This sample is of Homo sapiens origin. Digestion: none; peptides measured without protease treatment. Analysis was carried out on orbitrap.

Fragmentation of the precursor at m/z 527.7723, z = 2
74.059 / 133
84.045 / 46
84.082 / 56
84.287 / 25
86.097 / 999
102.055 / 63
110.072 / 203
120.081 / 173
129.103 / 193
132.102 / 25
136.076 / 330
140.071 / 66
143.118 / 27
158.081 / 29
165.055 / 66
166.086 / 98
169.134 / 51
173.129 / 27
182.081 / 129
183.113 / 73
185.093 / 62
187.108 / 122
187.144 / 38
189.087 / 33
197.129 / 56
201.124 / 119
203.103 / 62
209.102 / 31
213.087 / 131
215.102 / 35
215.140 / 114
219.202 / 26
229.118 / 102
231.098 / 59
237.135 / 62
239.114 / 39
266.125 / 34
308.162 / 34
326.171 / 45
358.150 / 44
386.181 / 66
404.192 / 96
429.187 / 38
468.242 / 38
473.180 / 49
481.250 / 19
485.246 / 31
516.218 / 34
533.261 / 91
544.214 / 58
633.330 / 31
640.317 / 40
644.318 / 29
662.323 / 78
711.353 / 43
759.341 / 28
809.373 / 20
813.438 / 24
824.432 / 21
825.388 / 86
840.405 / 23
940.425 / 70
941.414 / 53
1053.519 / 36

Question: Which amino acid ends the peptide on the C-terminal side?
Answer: It is phenylalanine (F).

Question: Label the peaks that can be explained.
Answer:
immonium T	74.059
immonium E-18	84.045
immonium L/I	86.097
a1	102.055
immonium H	110.072
immonium F	120.081
y1	166.086
internal TL-28	187.144
internal TL-18	197.129
a2	203.103
internal AH	209.102
b2-18	213.087
internal TL	215.140
b2	231.098
internal HV	237.135
internal HT	239.114
b6^2+	326.171
y3-18	386.181
y3	404.192
y4-18	485.246
b6-18	633.330
y5	640.317
y6	711.353
y7	824.432

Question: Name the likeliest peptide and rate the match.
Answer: ETLAHVHTF
Estimated probability: 0.95

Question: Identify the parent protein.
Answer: E3 ubiquitin-protein ligase TRIM41 (TRIM41, Q8WV44), residues 596 to 604.

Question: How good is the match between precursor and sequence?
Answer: We calculate m/z 527.7694, so the error is +5.4 ppm.